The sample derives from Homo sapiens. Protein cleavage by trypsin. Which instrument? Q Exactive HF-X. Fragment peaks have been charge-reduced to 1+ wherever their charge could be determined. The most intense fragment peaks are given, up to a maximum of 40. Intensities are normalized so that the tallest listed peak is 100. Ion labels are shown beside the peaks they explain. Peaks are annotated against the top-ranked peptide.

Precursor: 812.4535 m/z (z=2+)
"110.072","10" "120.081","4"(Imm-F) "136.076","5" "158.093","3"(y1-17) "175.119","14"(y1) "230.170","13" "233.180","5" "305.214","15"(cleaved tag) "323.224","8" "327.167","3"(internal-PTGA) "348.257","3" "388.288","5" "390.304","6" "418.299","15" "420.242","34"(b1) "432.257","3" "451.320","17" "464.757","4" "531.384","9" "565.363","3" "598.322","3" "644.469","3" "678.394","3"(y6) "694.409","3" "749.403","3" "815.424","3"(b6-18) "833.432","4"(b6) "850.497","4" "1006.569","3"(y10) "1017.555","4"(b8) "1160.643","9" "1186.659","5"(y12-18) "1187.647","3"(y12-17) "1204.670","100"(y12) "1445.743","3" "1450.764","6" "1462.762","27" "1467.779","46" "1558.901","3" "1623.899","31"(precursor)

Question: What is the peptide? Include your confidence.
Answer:
1. (tmtpro)-DPTGASIALFTAR [99%]

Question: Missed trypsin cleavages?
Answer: No missed sites.

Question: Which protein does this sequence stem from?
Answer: Tyrosine-protein phosphatase non-receptor type 9 (PTPN9, P43378), residues 103 to 115.

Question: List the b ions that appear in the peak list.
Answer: b1, b6 and b8.

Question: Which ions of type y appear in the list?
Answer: y1, y6, y10 and y12.